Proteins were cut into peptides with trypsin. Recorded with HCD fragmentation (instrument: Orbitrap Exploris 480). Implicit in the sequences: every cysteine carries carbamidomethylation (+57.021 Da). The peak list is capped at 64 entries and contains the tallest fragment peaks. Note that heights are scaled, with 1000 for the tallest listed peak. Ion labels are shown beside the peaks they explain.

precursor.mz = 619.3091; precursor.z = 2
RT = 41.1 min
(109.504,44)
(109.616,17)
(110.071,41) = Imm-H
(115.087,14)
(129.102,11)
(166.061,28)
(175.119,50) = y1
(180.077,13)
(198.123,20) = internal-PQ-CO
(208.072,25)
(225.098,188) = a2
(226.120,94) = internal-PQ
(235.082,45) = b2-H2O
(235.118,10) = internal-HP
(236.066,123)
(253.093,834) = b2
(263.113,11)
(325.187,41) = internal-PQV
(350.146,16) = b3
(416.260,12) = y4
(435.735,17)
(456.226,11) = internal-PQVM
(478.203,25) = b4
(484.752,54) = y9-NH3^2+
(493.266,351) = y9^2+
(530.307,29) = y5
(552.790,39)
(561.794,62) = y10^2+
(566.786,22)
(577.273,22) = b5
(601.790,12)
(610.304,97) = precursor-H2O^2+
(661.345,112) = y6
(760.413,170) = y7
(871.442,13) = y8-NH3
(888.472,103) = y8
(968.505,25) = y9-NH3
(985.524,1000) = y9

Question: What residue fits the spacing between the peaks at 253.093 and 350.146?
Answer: Between the peaks lies a gap of 97.053, matching proline (P), for which the residue mass is 97.053.

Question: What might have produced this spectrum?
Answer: DHPQVMNAAVR
Est. probability: 99%
Runners-up: none in contention

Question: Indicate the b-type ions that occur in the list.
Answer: b2, b3, b4 and b5.

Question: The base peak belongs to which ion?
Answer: The ion y9 gives the peak at m/z 985.524; it corresponds to the last 9 residues (PQVMNAAVR), charge 1+.

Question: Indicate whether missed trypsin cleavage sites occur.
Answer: No missed sites.